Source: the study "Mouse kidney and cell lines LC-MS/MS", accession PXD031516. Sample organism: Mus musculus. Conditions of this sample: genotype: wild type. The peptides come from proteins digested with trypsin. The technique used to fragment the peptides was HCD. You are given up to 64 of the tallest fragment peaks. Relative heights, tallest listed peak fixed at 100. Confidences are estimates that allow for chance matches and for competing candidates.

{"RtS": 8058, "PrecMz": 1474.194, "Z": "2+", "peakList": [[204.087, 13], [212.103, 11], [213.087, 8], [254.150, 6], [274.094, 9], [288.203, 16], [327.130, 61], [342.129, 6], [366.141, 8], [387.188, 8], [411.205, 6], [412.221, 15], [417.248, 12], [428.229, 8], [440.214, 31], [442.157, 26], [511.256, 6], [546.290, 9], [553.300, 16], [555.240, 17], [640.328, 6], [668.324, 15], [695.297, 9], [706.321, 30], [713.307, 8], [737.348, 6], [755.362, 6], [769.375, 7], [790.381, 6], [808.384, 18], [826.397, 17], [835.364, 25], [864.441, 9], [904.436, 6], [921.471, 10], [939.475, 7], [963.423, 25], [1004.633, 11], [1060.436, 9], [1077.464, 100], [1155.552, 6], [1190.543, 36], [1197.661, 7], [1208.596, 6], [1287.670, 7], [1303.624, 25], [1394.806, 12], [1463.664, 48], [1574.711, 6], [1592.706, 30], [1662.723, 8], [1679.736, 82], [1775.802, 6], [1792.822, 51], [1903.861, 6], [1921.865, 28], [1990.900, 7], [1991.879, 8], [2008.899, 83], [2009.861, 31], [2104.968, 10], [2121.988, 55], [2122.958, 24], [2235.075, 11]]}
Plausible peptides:
1. ATVDPNDILSELSEC(+57.02)LINQEC(+57.02)EEIR - confident
Monoisotopic mass: 2946.3587 Da
Bond coverage: 18 of 24
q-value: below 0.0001
Observed mass: 2946.373 Da
Annotated peaks: 212.103 = internal PN | 213.087 = internal DP | 254.150 = b3-H2O | 288.203 = y2 | 327.130 = internal DPN | 387.188 = b4 | 417.248 = y3 | 440.214 = internal PNDI | 442.157 = internal DPND | 546.290 = y4 | 553.300 = internal PNDIL | 640.328 = internal PNDILS | 695.297 = b7-H2O | 706.321 = y5 | 713.307 = b7 | 808.384 = b8-H2O | 826.397 = b8 | 835.364 = y6 | 921.471 = b9-H2O | 939.475 = b9 | 963.423 = y7 | 1060.436 = y8-NH3 | 1077.464 = y8 | 1155.552 = b11 | 1190.543 = y9 | 1303.624 = y10 | 1463.664 = y11 | 1574.711 = y12-H2O | 1592.706 = y12 | 1662.723 = y13-NH3 | 1679.736 = y13 | 1775.802 = y14-NH3 | 1792.822 = y14 | 1903.861 = y15-H2O | 1921.865 = y15 | 1990.900 = y16-H2O | 1991.879 = y16-NH3 | 2008.899 = y16 | 2104.968 = y17-NH3 | 2121.988 = y17 | 2235.075 = y18